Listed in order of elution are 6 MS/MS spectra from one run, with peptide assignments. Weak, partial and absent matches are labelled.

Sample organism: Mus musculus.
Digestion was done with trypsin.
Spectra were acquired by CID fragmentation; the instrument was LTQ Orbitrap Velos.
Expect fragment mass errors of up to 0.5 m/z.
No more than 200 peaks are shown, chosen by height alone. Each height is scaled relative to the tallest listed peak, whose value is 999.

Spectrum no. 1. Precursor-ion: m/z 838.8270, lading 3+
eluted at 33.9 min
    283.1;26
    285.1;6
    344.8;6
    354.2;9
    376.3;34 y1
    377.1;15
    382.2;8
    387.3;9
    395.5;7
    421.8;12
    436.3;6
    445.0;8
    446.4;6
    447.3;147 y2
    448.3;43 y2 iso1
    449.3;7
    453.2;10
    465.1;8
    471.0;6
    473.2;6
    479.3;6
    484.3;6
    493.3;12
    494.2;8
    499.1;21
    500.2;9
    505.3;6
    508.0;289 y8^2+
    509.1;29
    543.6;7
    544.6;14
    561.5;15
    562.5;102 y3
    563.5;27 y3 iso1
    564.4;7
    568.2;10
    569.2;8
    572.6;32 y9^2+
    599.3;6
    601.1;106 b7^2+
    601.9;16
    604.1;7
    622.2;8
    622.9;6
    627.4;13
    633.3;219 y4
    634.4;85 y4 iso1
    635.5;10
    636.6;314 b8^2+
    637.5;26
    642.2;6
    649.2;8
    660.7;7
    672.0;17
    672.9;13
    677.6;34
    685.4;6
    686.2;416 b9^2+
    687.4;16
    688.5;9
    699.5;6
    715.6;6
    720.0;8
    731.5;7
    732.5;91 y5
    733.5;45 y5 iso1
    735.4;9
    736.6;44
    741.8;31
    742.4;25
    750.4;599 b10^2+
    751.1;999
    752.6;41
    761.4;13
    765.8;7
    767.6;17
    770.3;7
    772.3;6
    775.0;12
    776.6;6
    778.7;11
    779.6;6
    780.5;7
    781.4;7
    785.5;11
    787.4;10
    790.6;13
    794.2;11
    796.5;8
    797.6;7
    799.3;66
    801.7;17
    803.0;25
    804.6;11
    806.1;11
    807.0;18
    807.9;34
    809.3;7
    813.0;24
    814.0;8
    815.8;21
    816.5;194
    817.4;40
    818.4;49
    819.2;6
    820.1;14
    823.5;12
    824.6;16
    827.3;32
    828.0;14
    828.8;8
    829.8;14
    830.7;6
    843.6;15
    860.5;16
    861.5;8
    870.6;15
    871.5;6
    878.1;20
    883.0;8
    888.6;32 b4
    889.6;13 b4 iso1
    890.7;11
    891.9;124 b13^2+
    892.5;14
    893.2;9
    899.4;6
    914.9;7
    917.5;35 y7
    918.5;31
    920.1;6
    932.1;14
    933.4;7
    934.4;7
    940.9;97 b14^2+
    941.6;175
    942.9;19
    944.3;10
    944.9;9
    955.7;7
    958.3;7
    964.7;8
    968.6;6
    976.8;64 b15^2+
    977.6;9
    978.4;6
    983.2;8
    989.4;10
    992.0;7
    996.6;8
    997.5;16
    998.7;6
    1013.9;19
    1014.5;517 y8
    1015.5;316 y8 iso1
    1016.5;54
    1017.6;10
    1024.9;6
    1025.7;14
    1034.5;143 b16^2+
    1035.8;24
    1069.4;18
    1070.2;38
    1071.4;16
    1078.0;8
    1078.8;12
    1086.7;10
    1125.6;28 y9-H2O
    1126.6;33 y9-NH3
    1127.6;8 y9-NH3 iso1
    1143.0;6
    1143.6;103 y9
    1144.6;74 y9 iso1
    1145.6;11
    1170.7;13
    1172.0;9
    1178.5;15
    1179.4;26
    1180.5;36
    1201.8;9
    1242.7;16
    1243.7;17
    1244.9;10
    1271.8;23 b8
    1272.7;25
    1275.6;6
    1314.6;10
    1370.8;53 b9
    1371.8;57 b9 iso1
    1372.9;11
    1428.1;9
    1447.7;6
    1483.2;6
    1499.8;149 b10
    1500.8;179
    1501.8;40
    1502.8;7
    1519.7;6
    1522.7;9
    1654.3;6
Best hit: [TMT6plex]-K[TMT6plex]TLSPTNAVEPGQVADAK[TMT6plex] picked at isotope +1
Confidence: 90%
Also possible: [TMT6plex]-K[TMT6plex]TLSPTN[Deamidated]AVEPGQVADAK[TMT6plex] (10%)
Elemental formula: C102[13C]12H192N25[15N]3O34; Explained intensity: 54%; Cleavages seen: 11 of 17; Protein: EMILIN-2 (Emilin2, Q8K482); Residues whose order the peaks leave open: K1-S4, P5-N7, G12-Q13

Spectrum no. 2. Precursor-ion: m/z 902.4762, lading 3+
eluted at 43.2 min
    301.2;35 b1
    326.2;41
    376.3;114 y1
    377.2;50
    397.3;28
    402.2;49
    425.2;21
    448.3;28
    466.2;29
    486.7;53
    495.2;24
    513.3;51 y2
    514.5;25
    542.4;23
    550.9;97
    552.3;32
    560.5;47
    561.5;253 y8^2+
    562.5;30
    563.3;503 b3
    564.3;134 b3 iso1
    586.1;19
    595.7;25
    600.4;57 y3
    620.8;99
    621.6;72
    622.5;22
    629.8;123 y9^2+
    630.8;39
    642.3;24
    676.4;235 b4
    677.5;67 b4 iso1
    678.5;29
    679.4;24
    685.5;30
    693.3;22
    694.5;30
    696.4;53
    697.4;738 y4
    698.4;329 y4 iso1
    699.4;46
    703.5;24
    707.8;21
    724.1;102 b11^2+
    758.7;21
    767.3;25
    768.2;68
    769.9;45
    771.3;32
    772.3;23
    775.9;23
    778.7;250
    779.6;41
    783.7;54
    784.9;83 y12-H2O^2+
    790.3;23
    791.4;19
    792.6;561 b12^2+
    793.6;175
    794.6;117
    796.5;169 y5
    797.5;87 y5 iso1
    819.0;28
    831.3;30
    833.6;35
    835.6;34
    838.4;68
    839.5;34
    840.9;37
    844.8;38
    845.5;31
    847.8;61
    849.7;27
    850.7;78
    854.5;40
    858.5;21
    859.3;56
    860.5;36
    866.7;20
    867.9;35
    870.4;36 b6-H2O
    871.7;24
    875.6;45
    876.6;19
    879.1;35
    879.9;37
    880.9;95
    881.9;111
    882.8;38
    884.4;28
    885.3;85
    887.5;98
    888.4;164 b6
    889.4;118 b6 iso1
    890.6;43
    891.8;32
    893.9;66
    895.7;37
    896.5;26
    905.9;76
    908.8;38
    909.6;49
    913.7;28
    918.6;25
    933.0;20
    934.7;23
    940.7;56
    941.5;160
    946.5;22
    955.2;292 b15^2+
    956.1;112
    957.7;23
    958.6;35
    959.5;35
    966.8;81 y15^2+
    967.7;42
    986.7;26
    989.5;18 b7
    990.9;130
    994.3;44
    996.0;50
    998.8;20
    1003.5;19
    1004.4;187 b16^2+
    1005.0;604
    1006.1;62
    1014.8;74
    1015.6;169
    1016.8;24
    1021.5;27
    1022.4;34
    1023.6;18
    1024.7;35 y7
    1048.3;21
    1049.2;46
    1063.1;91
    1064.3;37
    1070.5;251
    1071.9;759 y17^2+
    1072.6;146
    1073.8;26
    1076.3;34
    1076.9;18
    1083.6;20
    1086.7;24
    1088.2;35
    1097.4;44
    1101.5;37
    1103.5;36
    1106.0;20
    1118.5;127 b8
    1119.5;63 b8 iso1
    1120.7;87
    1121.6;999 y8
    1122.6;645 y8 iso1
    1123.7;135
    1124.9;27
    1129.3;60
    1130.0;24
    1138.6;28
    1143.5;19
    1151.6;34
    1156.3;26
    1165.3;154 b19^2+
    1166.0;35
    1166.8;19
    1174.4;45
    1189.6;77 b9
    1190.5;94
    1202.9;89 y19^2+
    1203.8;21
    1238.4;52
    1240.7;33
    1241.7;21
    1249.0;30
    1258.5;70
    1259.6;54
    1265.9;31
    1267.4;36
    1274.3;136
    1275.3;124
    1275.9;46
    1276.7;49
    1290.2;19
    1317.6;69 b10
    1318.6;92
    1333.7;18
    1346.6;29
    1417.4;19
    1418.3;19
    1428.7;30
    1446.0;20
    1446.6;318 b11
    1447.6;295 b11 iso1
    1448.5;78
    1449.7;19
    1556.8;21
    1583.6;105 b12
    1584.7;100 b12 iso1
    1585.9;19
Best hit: [TMT6plex]-AFDLPDTEAQEHPEVVPSHK[TMT6plex] picked at isotope +1
Confidence: 90%
Also possible: [TMT6plex]-AFDLPDTEAQ[Deamidated]EHPEVVPSHK[TMT6plex] (10%)
Elemental formula: C115[13C]8H188N28[15N]2O38; Explained intensity: 50%; Cleavages seen: 17 of 19; Protein: Chloride channel CLIC-like protein 1 (Clcc1, Q99LI2); Residues whose order the peaks leave open: F2-D3, E14-V15

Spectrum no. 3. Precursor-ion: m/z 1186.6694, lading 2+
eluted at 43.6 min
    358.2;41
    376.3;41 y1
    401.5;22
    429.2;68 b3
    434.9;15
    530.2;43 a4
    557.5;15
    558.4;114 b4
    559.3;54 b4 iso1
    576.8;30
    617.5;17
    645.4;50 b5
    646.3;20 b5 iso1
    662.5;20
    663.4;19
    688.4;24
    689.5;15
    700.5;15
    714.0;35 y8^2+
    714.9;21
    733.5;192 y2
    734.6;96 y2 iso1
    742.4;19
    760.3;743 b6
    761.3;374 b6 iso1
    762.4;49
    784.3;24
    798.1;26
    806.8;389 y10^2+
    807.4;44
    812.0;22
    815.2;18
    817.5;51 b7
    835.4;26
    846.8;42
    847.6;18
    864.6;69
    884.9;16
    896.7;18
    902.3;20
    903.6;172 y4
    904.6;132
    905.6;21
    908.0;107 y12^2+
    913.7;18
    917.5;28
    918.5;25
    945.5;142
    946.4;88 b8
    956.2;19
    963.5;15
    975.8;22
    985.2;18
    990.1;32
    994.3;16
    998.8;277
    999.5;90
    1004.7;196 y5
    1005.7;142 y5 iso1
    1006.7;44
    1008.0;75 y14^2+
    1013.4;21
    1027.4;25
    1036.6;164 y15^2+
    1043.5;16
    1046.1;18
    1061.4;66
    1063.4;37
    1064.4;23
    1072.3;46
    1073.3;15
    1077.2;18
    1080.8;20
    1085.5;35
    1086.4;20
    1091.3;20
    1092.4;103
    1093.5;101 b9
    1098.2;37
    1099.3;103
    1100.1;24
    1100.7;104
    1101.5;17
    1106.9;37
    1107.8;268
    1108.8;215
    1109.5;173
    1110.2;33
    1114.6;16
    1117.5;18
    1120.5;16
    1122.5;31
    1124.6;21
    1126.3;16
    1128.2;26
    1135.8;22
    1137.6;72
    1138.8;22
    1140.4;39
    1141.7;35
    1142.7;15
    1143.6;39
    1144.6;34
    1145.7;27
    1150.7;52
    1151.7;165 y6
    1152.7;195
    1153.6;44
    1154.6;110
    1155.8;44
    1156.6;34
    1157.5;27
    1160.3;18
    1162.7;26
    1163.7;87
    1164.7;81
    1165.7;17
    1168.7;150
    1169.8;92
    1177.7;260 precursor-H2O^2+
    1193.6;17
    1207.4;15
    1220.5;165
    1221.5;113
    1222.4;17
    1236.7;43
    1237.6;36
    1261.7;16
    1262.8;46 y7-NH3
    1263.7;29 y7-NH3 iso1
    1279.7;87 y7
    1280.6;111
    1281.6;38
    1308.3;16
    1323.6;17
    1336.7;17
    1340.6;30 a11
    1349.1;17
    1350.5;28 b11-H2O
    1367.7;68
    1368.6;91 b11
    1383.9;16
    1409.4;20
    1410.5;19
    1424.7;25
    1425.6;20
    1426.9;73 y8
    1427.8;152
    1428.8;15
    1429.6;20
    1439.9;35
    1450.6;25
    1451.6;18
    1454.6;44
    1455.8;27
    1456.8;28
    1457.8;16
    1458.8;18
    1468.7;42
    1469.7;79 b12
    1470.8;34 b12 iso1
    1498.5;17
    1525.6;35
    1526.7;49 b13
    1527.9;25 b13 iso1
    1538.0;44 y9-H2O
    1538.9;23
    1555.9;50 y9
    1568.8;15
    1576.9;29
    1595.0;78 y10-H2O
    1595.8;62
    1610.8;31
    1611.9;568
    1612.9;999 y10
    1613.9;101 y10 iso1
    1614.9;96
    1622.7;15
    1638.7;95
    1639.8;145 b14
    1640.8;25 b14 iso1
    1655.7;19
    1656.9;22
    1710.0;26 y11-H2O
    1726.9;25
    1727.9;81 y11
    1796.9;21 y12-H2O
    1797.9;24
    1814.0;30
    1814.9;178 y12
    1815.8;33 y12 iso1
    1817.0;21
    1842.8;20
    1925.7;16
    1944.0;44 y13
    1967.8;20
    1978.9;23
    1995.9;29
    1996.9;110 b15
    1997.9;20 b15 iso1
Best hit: [TMT6plex]-AGAESDGQ[Deamidated]FQFTGIK[TMT6plex]K[TMT6plex]
Confidence: 70%
Also possible: [TMT6plex]-AGAESDGQFQ[Deamidated]FTGIK[TMT6plex]K[TMT6plex] (20%)
Protein: ATP synthase F(0) complex subunit k, mitochondrial (Atp5mk, Q78IK2)

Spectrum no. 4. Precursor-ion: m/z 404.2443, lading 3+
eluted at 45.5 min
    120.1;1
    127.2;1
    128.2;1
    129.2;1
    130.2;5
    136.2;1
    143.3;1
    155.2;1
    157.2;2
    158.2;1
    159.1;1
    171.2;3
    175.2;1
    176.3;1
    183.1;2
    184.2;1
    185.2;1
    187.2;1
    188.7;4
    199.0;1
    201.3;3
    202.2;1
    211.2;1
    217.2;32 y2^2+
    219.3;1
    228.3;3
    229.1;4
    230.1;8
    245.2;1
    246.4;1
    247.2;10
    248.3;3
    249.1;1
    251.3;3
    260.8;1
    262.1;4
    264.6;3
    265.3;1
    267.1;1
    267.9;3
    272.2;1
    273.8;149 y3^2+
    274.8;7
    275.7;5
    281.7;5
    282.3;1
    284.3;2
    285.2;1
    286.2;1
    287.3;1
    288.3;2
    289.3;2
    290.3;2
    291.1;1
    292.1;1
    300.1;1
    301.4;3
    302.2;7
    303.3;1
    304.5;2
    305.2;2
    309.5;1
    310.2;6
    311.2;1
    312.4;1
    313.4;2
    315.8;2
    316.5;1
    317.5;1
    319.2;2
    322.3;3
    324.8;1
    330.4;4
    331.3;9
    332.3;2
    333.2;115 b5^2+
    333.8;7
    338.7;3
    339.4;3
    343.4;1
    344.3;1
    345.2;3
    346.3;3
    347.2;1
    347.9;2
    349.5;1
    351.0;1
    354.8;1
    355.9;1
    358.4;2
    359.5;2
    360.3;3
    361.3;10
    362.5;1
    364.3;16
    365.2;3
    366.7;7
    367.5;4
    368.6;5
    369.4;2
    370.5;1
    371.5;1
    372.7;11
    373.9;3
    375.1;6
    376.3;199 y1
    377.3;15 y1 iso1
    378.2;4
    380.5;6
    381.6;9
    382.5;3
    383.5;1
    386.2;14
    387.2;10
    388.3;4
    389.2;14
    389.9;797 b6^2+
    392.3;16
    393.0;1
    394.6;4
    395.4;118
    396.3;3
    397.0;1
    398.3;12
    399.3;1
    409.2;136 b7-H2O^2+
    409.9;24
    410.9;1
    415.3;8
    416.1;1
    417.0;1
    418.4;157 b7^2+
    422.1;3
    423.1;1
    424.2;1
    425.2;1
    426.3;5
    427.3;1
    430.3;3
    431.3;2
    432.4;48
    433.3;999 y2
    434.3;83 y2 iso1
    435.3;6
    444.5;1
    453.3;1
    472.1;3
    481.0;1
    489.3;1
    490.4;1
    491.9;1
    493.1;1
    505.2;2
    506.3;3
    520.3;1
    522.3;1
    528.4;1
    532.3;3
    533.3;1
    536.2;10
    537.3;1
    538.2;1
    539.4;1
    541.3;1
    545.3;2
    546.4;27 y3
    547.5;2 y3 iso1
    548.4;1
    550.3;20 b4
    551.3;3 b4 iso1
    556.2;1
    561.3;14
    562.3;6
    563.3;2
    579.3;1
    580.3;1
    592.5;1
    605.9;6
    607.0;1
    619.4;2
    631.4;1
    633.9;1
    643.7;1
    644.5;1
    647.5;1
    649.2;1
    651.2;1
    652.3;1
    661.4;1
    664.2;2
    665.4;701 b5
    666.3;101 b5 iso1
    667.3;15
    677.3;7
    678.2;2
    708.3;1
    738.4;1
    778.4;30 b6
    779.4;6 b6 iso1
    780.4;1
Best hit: HLLWDLGK[TMT6plex]
Confidence: 99%
Also possible: -
Elemental formula: C55[13C]4H92N13[15N]O13; Precursor error: +3.1 ppm; Explained intensity: 84%; Cleavages seen: 4 of 7; Protein: Succinate dehydrogenase cytochrome b560 subunit, mitochondrial (Sdhc, Q9CZB0); Residues whose order the peaks leave open: H1-W4

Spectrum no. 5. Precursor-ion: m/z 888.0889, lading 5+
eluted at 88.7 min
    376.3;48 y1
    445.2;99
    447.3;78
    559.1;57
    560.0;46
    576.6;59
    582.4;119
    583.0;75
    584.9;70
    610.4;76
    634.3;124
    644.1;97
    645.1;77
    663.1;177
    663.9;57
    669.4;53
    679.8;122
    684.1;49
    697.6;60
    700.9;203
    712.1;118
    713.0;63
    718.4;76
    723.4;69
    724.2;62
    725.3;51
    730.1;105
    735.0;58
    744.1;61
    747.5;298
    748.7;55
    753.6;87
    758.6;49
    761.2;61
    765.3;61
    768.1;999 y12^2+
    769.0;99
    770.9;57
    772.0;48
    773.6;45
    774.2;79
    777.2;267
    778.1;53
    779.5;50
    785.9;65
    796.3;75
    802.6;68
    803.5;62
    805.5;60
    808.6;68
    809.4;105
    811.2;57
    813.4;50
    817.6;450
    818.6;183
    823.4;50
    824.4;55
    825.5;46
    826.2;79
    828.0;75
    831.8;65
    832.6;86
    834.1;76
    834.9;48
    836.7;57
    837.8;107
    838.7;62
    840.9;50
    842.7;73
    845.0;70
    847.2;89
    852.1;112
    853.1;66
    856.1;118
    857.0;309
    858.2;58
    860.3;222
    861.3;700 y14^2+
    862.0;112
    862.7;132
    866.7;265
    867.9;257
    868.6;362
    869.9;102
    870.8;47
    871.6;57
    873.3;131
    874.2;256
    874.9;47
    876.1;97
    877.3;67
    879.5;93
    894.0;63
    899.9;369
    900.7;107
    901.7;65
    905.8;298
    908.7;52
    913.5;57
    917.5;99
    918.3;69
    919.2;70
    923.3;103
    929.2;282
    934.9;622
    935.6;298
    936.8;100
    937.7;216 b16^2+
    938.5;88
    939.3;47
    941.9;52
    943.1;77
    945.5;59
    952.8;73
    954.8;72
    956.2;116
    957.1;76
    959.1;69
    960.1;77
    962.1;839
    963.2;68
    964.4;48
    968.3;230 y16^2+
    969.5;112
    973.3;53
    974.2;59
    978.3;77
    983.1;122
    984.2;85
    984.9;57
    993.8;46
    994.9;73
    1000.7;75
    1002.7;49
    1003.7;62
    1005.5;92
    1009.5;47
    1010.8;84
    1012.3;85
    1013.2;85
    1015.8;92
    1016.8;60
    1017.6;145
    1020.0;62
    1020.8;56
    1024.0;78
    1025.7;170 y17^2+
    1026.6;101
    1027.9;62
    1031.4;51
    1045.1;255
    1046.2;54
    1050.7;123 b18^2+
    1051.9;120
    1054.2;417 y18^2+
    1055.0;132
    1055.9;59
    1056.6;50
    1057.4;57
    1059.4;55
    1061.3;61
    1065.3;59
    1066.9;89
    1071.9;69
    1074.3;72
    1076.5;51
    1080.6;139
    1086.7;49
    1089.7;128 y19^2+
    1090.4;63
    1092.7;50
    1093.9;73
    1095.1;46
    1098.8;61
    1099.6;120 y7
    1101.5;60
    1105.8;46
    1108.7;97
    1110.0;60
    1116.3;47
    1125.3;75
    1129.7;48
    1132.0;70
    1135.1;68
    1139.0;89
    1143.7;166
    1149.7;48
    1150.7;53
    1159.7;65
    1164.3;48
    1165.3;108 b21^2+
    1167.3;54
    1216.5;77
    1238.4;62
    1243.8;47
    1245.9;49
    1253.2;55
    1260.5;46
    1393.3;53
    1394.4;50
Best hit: [TMT6plex]-TK[TMT6plex]GDTPASAASTGAAQIISAAGDTLSVPAPAVQHEDTIK[TMT6plex] picked at isotope +1
Confidence: 98%
Also possible: -
Elemental formula: C183[13C]12H323N48[15N]3O65; Explained intensity: 15%; Cleavages seen: 10 of 38; Protein: MICOS complex subunit Mic60 (Immt, Q8CAQ8); Residues whose order the peaks leave open: T1-Q16, S19-A20, T24-L25, S26-V27, P28-V32, Q33-I38

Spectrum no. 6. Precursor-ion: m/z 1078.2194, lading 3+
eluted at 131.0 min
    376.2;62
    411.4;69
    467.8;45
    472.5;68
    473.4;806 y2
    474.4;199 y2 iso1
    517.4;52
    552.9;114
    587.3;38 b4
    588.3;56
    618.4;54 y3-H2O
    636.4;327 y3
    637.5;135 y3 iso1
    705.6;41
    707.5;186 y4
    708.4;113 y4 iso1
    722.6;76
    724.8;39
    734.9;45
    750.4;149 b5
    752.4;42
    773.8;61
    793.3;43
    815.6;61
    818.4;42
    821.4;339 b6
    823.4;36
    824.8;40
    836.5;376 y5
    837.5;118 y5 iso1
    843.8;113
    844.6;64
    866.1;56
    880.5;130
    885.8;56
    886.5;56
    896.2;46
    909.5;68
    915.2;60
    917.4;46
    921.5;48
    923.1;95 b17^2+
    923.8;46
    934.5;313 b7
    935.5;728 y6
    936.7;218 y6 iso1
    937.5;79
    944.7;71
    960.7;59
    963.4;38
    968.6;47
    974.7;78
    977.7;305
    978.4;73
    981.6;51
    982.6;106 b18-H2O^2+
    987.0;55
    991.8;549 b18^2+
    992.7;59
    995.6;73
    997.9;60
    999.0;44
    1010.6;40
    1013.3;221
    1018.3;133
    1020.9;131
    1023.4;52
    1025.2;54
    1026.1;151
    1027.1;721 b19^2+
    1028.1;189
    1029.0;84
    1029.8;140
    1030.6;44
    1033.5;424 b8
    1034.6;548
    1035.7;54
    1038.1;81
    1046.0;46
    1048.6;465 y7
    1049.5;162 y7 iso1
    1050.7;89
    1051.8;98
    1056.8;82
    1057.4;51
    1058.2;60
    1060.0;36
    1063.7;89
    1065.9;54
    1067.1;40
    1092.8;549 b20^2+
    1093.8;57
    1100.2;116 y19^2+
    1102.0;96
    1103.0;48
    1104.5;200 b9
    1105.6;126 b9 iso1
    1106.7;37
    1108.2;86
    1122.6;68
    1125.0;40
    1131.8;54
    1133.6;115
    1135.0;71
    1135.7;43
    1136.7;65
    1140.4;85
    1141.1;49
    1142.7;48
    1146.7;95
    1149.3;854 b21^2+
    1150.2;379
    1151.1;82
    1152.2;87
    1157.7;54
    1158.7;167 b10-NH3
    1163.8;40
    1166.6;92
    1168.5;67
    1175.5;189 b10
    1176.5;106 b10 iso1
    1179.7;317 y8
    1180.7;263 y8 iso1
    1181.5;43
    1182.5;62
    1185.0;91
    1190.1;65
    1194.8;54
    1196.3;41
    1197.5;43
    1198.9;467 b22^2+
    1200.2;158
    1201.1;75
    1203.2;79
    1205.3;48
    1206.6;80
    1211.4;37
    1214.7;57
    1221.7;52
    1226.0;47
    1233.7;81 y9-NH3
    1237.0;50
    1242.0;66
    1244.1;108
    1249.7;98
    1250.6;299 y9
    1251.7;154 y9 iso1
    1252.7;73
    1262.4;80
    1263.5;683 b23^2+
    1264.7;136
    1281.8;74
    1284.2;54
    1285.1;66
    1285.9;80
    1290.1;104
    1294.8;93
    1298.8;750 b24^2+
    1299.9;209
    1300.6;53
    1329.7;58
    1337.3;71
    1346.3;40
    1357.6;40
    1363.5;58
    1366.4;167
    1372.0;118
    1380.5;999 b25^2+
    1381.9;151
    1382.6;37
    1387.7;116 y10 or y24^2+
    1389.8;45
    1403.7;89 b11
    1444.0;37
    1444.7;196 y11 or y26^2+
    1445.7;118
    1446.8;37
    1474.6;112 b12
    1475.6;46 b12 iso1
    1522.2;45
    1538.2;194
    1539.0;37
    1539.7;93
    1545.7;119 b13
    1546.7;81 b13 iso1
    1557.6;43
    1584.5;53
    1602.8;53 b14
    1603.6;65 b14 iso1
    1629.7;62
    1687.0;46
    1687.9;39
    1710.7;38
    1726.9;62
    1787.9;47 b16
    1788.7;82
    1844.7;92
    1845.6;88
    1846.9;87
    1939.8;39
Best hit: [TMT6plex]-DGGQYALVAAC[Nethylmaleimide]AAGGQGHAMIVEAYPK[TMT6plex] picked at isotope +1
Confidence: 60%
Also possible: [TMT6plex]-DGGQYALVAAC[Nethylmaleimide]AAGGQ[Deamidated]GHAMIVEAYPK[TMT6plex] (25%); anything else (15%)